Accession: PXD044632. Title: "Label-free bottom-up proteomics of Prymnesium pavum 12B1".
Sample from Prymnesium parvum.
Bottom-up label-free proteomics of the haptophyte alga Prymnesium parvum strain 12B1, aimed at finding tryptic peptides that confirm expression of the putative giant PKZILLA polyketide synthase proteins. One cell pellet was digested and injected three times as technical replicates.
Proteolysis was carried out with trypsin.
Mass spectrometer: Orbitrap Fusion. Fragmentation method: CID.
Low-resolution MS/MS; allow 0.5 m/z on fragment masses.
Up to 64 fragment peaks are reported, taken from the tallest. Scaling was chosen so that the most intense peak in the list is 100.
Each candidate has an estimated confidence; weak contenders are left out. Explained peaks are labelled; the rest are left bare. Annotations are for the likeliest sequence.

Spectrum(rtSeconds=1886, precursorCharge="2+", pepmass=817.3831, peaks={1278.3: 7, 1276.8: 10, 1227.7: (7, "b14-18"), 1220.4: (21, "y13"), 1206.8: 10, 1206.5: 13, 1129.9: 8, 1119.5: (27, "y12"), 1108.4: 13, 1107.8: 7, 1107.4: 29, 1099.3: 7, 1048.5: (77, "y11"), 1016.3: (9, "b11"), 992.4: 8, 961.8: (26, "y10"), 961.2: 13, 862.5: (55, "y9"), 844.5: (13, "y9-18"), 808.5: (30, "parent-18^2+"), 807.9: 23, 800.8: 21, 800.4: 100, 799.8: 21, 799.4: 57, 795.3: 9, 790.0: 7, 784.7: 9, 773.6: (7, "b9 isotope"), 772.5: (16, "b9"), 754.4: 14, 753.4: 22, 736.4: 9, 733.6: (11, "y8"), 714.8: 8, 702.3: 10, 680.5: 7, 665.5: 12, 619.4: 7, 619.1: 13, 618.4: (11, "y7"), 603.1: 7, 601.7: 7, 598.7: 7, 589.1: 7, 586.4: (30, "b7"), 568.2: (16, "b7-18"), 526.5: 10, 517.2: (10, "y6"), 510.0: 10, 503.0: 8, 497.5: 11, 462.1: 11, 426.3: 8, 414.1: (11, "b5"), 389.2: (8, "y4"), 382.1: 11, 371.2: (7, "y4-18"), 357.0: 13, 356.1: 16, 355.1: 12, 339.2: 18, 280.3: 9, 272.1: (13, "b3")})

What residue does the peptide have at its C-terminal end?
Lysine, written K.

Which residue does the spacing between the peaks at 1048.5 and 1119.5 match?
gap=71.0; residue=alanine (A); residue mass=71.0

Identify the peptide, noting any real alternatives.
* AEAAATASVEDTGANGAK (0.99)

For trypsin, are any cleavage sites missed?
Missed cleavages: none.

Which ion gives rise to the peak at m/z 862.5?
That peak, m/z 862.5, is y9: the last 9 residues (EDTGANGAK), charge 1+.

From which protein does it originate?
Uncharacterized protein (AB1Y20_018647, A0AB34JS23), residues 156 to 173.

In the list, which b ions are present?
b3, b5, b7, b9 and b11.